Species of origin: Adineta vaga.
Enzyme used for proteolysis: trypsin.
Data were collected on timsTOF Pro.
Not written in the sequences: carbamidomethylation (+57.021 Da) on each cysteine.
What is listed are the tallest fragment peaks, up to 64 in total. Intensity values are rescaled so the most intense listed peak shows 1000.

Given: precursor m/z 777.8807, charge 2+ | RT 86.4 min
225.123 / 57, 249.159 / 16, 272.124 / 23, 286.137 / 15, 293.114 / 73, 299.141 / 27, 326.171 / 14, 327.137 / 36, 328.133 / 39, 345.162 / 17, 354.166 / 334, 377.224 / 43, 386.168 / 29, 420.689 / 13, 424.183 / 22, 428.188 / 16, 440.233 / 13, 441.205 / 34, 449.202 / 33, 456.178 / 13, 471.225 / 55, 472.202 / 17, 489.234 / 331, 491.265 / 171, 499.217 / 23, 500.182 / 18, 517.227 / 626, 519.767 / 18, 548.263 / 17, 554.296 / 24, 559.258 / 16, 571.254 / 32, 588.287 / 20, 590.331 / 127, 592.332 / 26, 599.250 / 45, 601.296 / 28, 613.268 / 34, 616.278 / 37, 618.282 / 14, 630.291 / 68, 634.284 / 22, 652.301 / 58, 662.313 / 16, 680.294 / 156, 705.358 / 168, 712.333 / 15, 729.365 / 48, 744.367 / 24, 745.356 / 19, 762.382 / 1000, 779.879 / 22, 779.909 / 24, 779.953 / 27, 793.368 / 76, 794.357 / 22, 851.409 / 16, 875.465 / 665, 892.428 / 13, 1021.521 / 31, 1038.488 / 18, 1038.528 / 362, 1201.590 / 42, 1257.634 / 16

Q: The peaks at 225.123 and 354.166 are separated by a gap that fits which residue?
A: The difference is 129.043, which corresponds to glutamate (E), residue mass 129.043.

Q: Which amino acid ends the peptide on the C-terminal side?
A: It is lysine (K).

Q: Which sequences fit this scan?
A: [Gln->pyro-Glu]-QIEYYLGDVNMVK (confidence 99%)

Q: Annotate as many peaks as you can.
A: 377.224 [y3], 491.265 [y4], 590.331 [y5], 705.358 [y6], 762.382 [y7], 875.465 [y8], 1038.528 [y9], 519.767 [y9^2], 1201.590 [y10], 601.296 [y10^2], 225.123 [b2], 354.166 [b3], 517.227 [b4], 680.294 [b5], 793.368 [b6], 744.367 [y7-18], 745.356 [y7-17], 499.217 [b4-18], 326.171 [a3], 489.234 [a4], 652.301 [a5], 272.124 [int(GDV)], 293.114 [int(EY)], 386.168 [int(GDVN)], 449.202 [int(YLGD)], 456.178 [int(EYY)]

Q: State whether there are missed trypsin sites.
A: None.

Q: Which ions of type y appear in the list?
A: y3, y4, y5, y6, y7, y8, y9 and y10.

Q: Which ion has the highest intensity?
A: Assignment for m/z 762.382: y7, i.e. the last 7 residues (GDVNMVK), charge 1+.